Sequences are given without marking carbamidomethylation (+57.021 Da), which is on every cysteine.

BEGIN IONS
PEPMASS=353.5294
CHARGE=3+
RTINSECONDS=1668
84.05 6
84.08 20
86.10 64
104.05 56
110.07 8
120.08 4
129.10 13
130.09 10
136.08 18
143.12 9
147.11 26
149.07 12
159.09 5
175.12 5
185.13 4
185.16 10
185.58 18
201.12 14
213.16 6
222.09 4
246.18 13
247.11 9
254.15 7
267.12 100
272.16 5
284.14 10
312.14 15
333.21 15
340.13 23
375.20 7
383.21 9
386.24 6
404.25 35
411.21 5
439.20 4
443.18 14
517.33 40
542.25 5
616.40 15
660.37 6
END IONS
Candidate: AIVDGLEDVK
Certainty: 85%
Also possible: VFHRDASVK (10%)
More than one peptide fits the precursor and some of the fragments.
Elemental formula: C46H79N11O17
Monoisotopic mass: 1057.5655 Da
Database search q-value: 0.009
From protein: Ribosomal silencing factor RsfS (rsfS, Q0KD63)
Location: 9-18
Stretches of unproven order: A1-I2, V3-D4, G5-D8
Interpreted peaks (first sequence): imm(E-H2O) (84.05), imm(K-NH3) (84.08), imm(L/I) (86.10), y1-H2O+ (129.10), y1-NH3+ (130.09), y1+ (147.11), b2+ (185.13), y2+ (246.18), y6+ (660.37)

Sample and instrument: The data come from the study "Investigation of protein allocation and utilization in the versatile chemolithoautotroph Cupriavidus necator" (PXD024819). The sample is from Cupriavidus necator H16. The study asks how the chemolithoautotroph Cupriavidus necator H16 allocates its proteome across growth conditions. Cells were grown in chemostats limited by fructose, formate, succinate or ammonium, with the dilution (growth) rate raised stepwise from 0.05 to 0.25 per hour. Steady-state proteomes were quantified label-free and used to constrain a resource balance analysis model. Experimental condition: strain: H16 (DSM 428); genome: GCA_000009285.2; material: whole cells; setting: chemostat steady state; medium: minimal medium, ammonium limitation (fructose carbon source); dilution rate: 0.20 per hour. Digestion: trypsin. Which instrument and fragmentation? Q Exactive HF and HCD.